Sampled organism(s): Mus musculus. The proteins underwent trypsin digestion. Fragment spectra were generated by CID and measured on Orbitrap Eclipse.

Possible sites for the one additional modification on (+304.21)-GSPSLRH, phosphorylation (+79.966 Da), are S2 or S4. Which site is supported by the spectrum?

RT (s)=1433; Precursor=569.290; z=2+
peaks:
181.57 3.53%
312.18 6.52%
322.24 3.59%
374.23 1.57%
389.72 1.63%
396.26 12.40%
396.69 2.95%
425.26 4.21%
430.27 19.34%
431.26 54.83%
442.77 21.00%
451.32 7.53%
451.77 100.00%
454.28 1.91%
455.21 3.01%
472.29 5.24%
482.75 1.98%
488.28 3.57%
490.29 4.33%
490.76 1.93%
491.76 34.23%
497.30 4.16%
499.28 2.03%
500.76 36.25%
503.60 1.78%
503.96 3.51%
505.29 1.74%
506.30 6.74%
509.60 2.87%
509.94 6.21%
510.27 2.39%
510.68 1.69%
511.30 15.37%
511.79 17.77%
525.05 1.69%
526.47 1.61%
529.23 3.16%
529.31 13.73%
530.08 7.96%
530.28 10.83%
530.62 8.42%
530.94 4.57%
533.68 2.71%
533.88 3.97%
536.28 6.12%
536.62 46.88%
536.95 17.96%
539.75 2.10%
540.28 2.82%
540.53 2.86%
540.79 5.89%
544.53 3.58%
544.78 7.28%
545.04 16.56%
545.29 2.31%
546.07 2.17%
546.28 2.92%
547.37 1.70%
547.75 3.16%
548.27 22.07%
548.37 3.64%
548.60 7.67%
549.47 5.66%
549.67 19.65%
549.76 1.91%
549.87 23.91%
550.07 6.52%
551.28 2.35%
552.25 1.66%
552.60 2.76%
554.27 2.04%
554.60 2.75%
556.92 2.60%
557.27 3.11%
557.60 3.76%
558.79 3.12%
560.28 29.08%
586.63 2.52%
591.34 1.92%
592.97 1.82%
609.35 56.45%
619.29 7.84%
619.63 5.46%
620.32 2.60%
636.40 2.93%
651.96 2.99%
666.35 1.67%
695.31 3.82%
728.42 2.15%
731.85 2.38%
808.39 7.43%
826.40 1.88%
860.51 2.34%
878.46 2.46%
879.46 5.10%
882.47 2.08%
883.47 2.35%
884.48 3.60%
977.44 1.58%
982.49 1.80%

b2 at 529.23 and y5 at 609.35 can be matched with the modification on S2, but not with it on S4. Modification site S2, peptide (+304.21)-GS(+79.97)PSLRH.

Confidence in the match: high, 90%
Fragment matches: y2 = 312.18; y3 = 425.26; y5 = 609.35; b2 = 529.23; b5 = 826.40; b6++ = 491.76; y5-H2O = 591.34; b2-H3PO4 = 431.26; b4-H2O = 695.31; b5-H3PO4 = 728.42; b5-H2O = 808.39; b6-H3PO4++ = 442.77; b6-H2O++ = 482.75; precursor-H2O++ = 560.28; int. PSLR = 454.28